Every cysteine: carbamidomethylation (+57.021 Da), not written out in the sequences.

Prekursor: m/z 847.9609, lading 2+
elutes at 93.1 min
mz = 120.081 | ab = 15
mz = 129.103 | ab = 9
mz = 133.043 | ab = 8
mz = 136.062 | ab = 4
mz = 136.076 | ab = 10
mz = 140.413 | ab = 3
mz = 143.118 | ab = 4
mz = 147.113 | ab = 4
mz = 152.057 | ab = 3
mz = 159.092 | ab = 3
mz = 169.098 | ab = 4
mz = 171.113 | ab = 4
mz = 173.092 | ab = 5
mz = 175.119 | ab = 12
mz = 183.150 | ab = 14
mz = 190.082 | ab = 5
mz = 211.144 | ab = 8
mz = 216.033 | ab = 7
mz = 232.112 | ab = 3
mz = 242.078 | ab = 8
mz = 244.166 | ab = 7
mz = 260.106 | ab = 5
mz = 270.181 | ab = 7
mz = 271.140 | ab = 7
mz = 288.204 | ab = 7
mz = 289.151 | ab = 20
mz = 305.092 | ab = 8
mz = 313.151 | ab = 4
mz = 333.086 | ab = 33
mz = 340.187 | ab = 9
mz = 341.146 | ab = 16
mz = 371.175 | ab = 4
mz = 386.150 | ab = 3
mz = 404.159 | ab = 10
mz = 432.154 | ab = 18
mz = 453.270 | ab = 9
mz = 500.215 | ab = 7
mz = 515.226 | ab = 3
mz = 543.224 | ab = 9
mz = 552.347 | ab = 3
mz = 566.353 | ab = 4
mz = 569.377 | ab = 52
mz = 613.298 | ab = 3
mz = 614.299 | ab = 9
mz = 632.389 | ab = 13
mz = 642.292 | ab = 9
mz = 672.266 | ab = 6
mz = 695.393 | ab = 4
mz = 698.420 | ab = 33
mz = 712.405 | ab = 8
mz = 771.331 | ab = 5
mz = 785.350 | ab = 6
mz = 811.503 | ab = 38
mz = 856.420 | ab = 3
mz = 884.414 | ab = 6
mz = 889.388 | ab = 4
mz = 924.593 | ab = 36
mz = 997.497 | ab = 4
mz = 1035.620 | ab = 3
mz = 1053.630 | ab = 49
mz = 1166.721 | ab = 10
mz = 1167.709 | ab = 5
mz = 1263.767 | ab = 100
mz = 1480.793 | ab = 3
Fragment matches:
y1+ +R 175.119
y2+ +L 288.204
y5+ +PAI 569.377
y6+ +E 698.420
y7+ +L 811.503
y8+ +L 924.593
y9+ +E 1053.630
y10+ +I 1166.721
y11+ +P 1263.767
y11++ 632.389
y12++ +C 712.405
b4+ 432.154
b6+ +PI 642.292
b7+ +E 771.331
b8+ +L 884.414
b9+ +L 997.497
y5-NH3+ 552.347
y9-H2O+ 1035.620
a4+ 404.159
a6+ 614.299
a8+ 856.420
int. PA 169.098
int. PI-CO 183.150
int. PI 211.144
int. N[Deamidated]GC 333.086
int. PIE 340.187
int. CPI 371.175
int. PIEL 453.270
int. CPIE 500.215
int. PIELL 566.353
int. PIELLE 695.393
imm C(cam) 133.043
Candidate: VN[Deamidated]GCPIELLEPAILR 0.98
Modified residues: deamidation on N2
Monoisotopic mass: 1693.9073 Da
Share of listed intensity explained: 72%
Backbone bonds with an ion: 10 of 14
From protein: 40S ribosomal protein S16 (Esi_0188_0002, D7FPA4)
Precursor neutral mass: 1693.907 Da
Stretches of unproven order: V1-G3, P11-I13

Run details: The sample material stems from Ectocarpus siliculosus. Proteolytic enzyme: trypsin. Acquisition details: instrument Q Exactive HF-X, fragmentation HCD.